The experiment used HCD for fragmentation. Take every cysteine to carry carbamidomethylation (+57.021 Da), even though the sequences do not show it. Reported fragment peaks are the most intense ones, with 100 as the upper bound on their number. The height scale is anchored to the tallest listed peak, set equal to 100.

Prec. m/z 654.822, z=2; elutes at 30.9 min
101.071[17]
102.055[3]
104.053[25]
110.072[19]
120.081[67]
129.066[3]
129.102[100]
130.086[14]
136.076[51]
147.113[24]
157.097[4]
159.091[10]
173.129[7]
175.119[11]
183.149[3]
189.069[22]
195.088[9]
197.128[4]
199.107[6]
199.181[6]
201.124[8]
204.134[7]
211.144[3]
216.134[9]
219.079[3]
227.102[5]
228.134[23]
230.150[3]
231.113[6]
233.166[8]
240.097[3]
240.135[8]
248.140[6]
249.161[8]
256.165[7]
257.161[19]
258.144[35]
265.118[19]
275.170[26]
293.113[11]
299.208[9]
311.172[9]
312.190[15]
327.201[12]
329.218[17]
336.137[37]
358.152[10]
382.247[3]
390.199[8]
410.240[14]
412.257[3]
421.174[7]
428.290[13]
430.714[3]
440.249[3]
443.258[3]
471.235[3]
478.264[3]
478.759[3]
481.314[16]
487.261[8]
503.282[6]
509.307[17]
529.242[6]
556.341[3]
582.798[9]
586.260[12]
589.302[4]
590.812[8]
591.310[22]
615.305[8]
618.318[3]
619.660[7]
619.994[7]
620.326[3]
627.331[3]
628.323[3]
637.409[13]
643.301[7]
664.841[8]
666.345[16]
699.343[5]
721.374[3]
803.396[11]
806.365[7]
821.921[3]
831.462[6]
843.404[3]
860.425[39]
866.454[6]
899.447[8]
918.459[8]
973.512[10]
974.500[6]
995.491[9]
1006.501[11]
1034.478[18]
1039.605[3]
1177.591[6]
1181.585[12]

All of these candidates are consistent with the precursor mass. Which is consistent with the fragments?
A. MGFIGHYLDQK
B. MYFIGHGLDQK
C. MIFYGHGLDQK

MGFIGHYLDQK, choice A.

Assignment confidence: 0.99
Annotated peaks:
101.07,imm Q
104.05,imm M
110.07,imm H
120.08,imm F
129.10,y1-H2O
130.09,y1-NH3
136.08,imm Y
147.11,y1
189.07,b2
195.09,GH internal
257.16,y2-H2O
258.14,y2-NH3
275.17,y2
336.14,b3
358.15,GHY internal
390.20,y3
430.71,y7++
471.24,IGHY internal
487.26,y8++
503.28,y4
529.24,HYLD internal
589.30,y10++
615.31,a6
643.30,b6
666.35,y5
803.40,y6
806.37,b7
843.40,y7-NH3
860.43,y7
973.51,y8
1034.48,b9
1177.59,y10